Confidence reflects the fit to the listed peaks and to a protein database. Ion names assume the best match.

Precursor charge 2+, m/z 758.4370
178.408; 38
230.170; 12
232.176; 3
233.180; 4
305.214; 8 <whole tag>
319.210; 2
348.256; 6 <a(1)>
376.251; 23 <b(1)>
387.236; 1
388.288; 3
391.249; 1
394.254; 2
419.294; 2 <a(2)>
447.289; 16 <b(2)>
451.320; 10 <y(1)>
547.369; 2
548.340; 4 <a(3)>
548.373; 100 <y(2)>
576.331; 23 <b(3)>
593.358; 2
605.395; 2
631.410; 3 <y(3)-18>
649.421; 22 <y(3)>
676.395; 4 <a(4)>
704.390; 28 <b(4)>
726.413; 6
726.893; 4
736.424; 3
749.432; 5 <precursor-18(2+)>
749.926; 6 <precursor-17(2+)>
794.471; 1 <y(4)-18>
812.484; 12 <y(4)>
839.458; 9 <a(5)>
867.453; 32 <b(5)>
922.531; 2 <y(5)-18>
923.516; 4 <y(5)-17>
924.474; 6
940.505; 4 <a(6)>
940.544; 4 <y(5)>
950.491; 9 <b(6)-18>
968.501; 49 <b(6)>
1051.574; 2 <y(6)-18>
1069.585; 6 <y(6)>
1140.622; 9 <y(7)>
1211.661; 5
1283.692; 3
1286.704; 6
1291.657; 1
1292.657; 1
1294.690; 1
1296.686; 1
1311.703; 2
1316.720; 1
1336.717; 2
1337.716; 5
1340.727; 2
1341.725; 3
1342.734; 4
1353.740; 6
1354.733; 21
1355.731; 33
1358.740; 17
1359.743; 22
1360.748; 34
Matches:
#1 [+304.2071]-AAEQYTPK[+304.2071], probability 0.99
Molecular formula: C56[13C]14H112N12[15N]4O20 | Monoisotopic mass: 1514.8590 Da | Precursor mass error: +0.3 ppm | Backbone bonds with an ion: 7 of 7 | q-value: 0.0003 | From protein: Fatty acid synthase (FASN, P49327) | Protein positions: 2429-2436

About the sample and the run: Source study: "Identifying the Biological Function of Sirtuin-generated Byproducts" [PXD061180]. Organism: Homo sapiens. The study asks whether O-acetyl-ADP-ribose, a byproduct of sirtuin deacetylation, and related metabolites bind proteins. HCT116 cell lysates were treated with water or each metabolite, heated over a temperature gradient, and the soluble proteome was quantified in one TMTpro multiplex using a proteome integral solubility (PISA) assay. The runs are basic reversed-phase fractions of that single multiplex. Conditions of this sample: strain: HCT116; material: cell lysate; extract: soluble fraction after 48-58 °C heat gradient; multiplexed treatments: water control, O-acetyl-ADP-ribose, ADP-ribose, nicotinamide, NAD, AMP (1 mM each). The digesting enzyme was trypsin. Peptides were fragmented with HCD and the spectra were recorded on Orbitrap Fusion Lumos.